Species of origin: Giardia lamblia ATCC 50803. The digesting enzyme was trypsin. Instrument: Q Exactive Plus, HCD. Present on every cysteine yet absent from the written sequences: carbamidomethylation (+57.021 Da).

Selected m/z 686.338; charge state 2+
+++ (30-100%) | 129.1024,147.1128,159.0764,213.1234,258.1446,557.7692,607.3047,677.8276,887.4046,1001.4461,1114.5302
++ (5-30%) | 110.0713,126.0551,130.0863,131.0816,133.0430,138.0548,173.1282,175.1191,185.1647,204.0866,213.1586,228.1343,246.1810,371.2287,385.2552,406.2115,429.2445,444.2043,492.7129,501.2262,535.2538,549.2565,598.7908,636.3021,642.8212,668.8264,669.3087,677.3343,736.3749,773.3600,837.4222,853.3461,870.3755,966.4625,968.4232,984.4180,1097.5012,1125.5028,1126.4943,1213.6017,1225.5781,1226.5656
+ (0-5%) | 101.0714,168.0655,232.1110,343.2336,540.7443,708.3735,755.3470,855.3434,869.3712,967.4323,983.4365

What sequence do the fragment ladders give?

The precursor appears at m/z 686.338 with charge 2+; its neutral mass is 1370.661 Da.

Start at 19.018 (water plus a proton) and follow the y series from the C-terminus:
y1 147.1128: +128.0950 = K
y2 246.1810: +99.0682 = V
y3 406.2115: +160.0305 = C(+57.02)
y4 535.2538: +129.0423 = E
y5 636.3021: +101.0483 = T
y6 773.3600: +137.0579 = H
y7 887.4046: +114.0446 = N
y8 1001.4461: +114.0415 = N
y9 1114.5302: +113.0841 = L/I
y10 1213.6017: +99.0715 = V
From the final y ion to the full peptide (MH+): 158.07 = possibly A + S, or G + T (order not shown)

The b ladder begins at 1.007 (a proton) and is read from the N-terminus:
b2 159.0764: +158.0691 = possibly A + S, or G + T (order not shown)
b3 258.1446: +99.0682 = V
b4 371.2287: +113.0841 = L/I
b ion 736.3749: +365.1462 = an unassigned stretch
b ion 837.4222: +101.0473 = T
b ion 966.4625: +129.0403 = E
b ion 1126.4943: +160.0318 = C(+57.02)
Step from the final b ion to the whole peptide (MH+ - H2O): 227.16 = possibly K + V (order not shown)

What the steps support is [gap 158.0691]VLNNHTECVK; they leave the rest open. L stands for leucine or isoleucine, which have the same mass.

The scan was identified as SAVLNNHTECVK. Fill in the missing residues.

- SA: calculated 158.069, observed 158.0691
The peptide's calculated mass is 1370.661 Da.

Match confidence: 99%
Peaks accounted for: imm. H 110.0713, y1-H2O 129.1024, y1-NH3 130.0863, a2 131.0816, imm. C(cam) 133.0430, y1 147.1128, b2 159.0764, internal VL-CO 185.1647, internal VL 213.1586, internal LN 228.1343, y2 246.1810, b3 258.1446, a4 343.2336, b4 371.2287, y3 406.2115, y7++ 444.2043, y8-NH3++ 492.7129, y8++ 501.2262, y4 535.2538, y9-NH3++ 549.2565, y9++ 557.7692, y10-NH3++ 598.7908, y10++ 607.3047, y5 636.3021, y11++ 642.8212, prec-H2O++ 677.3343, prec-NH3++ 677.8276, a7 708.3735, b7 736.3749, y6-H2O 755.3470, y6 773.3600, b8 837.4222, y7-NH3 870.3755, y7 887.4046, b9 966.4625, y8-H2O 983.4365, y8-NH3 984.4180, y8 1001.4461, y9-NH3 1097.5012, y9 1114.5302, b10 1126.4943, y10 1213.6017